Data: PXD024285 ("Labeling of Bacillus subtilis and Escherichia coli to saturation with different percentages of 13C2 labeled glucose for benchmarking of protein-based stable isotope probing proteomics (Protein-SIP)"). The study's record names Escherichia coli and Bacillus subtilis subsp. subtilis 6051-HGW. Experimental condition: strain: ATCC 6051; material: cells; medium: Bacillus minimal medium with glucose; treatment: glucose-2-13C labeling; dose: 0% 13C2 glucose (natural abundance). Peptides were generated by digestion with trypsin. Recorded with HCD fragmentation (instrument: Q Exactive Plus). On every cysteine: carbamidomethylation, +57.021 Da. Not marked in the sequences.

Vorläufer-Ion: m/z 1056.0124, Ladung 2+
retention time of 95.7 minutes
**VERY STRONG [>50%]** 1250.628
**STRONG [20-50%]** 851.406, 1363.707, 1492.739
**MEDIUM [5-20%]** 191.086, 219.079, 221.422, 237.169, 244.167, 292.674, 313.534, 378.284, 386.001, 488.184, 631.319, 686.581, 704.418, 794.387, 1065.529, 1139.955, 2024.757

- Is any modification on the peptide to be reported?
  No modifications to list.

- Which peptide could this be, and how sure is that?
  SMESAIEIGQTLGYINCPK - near certain, 99%

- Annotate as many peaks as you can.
  1250.628 -> y_11; 1492.739 -> y_13; 1363.707 -> y_12; 851.406 -> y_7; 219.079 -> b_2; 794.387 -> y_6; 1065.529 -> y_9; 488.184 -> b_5-H2O; 244.167 -> y_2; 631.319 -> y_5; 191.086 -> a_2

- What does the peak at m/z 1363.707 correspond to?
  The ion at m/z 1363.707 is y_12, corresponding to the last 12 residues (IGQTLGYINCPK), charge 1+.

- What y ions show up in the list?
  y2, y5, y6, y7, y9, y11, y12 and y13.